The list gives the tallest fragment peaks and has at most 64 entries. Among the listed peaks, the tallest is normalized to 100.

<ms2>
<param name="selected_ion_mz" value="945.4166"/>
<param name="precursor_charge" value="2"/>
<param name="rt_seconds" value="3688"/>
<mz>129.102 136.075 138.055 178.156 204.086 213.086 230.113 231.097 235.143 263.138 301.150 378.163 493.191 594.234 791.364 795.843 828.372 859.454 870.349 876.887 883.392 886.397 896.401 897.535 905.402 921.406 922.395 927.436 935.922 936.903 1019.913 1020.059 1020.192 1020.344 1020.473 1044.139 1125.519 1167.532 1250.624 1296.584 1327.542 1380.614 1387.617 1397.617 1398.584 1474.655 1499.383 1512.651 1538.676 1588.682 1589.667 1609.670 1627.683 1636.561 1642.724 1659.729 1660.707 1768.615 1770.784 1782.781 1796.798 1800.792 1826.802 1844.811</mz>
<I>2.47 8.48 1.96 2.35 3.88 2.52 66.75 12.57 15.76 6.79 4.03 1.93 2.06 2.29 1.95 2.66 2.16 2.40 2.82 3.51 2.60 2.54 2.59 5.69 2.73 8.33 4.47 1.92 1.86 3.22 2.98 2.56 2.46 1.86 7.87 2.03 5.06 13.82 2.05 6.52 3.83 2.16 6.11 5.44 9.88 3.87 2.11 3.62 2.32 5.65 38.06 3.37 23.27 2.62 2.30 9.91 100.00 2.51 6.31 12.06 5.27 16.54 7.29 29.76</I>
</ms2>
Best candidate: YVDDTQFVRFDSDAPD - 0.90
Mods: none | Molecular formula: C83H116N20O31 | Monoisotopic mass: 1888.8115 Da | Error: +3.8 ppm | Cleavages seen: 7 of 15 | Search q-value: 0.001
Explained peaks: 231.10 -> y2+, 922.40 -> y8+, 1296.58 -> y11+, 1397.62 -> y12+, 1512.65 -> y13+, 1627.68 -> y14+, 263.14 -> b2+, 378.16 -> b3+, 493.19 -> b4+, 594.23 -> b5+, 1588.68 -> b13+, 1659.73 -> b14+, 213.09 -> y2-H2O+, 1380.61 -> y12-NH3+, 1609.67 -> y14-H2O+, 235.14 -> a2+, 936.90 -> parent-NH3++, 136.08 -> imm(Y)

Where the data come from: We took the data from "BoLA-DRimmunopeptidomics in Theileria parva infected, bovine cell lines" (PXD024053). The sample under study is from Bos taurus. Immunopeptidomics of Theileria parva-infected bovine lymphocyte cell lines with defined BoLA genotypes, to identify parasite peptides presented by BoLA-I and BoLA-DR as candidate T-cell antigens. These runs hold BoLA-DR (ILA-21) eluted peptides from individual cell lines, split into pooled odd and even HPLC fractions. No protease digestion was performed before the peptides were measured.